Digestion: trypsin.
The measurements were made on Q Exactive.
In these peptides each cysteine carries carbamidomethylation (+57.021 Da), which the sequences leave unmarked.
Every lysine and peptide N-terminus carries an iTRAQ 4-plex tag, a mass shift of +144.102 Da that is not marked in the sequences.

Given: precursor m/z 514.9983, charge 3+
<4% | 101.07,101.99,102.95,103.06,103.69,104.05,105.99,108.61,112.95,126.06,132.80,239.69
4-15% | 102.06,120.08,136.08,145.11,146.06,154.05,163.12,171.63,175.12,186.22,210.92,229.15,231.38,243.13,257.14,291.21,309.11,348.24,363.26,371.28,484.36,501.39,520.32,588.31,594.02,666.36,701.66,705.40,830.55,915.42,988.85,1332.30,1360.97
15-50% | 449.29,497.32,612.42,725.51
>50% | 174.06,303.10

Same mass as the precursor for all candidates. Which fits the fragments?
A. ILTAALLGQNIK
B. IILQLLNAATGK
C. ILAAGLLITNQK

Choice B (IILQLLNAATGK).

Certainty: 0.99
Matched peaks:
| m/z | ion |
|---|---|
| 101.07 | immonium Q |
| 145.11 | cleaved tag |
| 291.21 | y1 |
| 348.24 | y2 |
| 371.28 | b2 |
| 449.29 | y3 |
| 484.36 | b3 |
| 520.32 | y4 |
| 612.42 | b4 |
| 705.40 | y6 |
| 725.51 | b5 |